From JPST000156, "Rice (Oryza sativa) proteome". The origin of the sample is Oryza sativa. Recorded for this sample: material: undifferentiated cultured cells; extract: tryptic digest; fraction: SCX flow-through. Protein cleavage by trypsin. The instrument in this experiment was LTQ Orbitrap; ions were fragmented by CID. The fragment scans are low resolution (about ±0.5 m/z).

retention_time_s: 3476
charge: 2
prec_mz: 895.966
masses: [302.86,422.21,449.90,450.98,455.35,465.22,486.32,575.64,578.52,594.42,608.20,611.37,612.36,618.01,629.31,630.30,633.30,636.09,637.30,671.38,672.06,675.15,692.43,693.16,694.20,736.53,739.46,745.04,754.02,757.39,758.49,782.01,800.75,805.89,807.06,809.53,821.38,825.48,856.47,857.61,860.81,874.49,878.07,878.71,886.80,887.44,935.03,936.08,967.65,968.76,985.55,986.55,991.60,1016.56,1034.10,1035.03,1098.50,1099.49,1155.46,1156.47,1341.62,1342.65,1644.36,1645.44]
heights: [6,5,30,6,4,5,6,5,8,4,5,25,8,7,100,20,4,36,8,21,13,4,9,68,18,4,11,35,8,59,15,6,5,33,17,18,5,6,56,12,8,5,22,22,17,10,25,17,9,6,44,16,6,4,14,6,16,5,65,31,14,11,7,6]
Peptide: (+42.01)-MEFWGLEVKPGQTVK (0.99)
Intensity explained: 78%; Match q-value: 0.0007; Residues the ladder does not order: P10-K15
Peak annotations: b2 at 302.86; a3 at 422.21; b3 at 449.90; b3+i at 450.98; y11^2 at 578.52; a4 at 608.20; b4-18 at 618.01; y6 at 629.31; y6+i at 630.30; b4 at 636.09; y12^2 at 671.38; b5-18 at 675.15; b5 at 693.16; b5+i at 694.20; y13^2 at 745.04; y7 at 757.39; y7+i at 758.49; b6 at 805.89; b6+i at 807.06; y14^2 at 809.53; y8 at 856.47; y8+i at 857.61; p-18^2 at 886.80; b7 at 935.03; b7+i at 936.08; y9 at 985.55; y9+i at 986.55; b8 at 1034.10; b8+i at 1035.03; y10 at 1098.50; y10+i at 1099.49; y11 at 1155.46; y11+i at 1156.47; y12 at 1341.62; y12+i at 1342.65